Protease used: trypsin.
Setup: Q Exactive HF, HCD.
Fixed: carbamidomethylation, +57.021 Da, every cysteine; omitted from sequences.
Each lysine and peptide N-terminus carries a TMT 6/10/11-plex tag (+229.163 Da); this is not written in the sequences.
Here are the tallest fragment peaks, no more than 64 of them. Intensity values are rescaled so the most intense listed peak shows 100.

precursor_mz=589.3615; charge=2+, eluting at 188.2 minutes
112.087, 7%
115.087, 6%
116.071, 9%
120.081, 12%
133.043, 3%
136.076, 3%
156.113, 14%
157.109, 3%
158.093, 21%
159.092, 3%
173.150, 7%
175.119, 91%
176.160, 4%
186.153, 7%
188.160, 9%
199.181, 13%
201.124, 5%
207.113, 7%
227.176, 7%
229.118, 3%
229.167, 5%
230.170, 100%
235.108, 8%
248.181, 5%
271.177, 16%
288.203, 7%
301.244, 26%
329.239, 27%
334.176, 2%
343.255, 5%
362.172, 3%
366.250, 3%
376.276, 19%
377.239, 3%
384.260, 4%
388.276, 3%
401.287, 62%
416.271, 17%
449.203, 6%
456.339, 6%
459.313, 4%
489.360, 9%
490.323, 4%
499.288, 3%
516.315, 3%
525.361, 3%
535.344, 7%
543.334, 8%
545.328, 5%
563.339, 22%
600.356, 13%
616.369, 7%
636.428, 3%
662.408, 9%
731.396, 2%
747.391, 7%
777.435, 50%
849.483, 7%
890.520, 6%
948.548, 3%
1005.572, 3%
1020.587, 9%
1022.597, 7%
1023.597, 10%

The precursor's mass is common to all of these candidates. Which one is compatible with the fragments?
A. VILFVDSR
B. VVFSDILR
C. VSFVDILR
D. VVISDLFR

Candidate C. Matched fragment ions of the b and y series: 3 for A, 9 for B, 11 for C and 3 for D.

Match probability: 0.99
Fragment assignments: 175.119 -> y_1; 288.203 -> y_2; 401.287 -> y_3; 516.315 -> y_4; 849.483 -> y_7; 329.239 -> b_1; 416.271 -> b_2; 563.339 -> b_3; 662.408 -> b_4; 777.435 -> b_5; 890.520 -> b_6; 157.109 -> y_1-H2O; 158.093 -> y_1-NH3; 271.177 -> y_2-NH3; 384.260 -> y_3-NH3; 499.288 -> y_4-NH3; 545.328 -> b_3-H2O; 301.244 -> a_1; 388.276 -> a_2; 535.344 -> a_3; 199.181 -> internal-IL-CO; 201.124 -> internal-DI-CO; 207.113 -> internal-SF-CO; 227.176 -> internal-IL; 229.118 -> internal-DI; 235.108 -> internal-SF; 334.176 -> internal-SFV; 362.172 -> internal-FVD; 449.203 -> internal-SFVD; 112.087 -> immonium R-NH3; 120.081 -> immonium F; 230.170 -> cleaved tag